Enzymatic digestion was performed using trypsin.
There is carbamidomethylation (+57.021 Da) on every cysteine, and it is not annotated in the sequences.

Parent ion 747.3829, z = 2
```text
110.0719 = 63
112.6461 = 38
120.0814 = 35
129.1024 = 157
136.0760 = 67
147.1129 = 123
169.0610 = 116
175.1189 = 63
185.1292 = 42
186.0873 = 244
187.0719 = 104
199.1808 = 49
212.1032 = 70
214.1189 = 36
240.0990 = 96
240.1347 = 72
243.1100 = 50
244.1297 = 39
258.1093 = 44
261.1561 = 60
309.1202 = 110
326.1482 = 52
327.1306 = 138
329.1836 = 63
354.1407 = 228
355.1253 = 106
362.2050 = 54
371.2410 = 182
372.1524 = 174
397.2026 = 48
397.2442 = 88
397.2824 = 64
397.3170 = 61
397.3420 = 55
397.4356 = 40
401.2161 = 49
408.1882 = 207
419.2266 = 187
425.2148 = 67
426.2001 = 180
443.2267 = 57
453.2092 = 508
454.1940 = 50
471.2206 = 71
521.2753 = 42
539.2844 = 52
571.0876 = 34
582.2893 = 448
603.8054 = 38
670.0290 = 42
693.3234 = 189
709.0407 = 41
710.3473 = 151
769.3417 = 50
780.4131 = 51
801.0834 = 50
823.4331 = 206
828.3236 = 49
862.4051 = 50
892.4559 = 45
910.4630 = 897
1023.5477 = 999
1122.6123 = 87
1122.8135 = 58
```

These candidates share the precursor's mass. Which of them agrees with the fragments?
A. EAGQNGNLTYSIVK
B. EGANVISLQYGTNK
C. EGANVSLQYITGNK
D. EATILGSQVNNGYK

B, that is, EGANVISLQYGTNK.

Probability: 99%
What each peak is:
mz,ion
147.1129,y1
261.1561,y2
362.2050,y3
419.2266,y4
582.2893,y5
710.3473,y6
823.4331,y7
910.4630,y8
1023.5477,y9
1122.6123,y10
187.0719,b2
258.1093,b3
372.1524,b4
471.2206,b5
129.1024,y1-H2O
244.1297,y2-NH3
401.2161,y4-H2O
693.3234,y6-NH3
892.4559,y8-H2O
169.0610,b2-H2O
240.0990,b3-H2O
354.1407,b4-H2O
355.1253,b4-NH3
453.2092,b5-H2O
454.1940,b5-NH3
443.2267,a5
186.0873,int(AN)
214.1189,int(NV)
243.1100,int(GAN)
329.1836,int(SLQ)
136.0760,imm. Y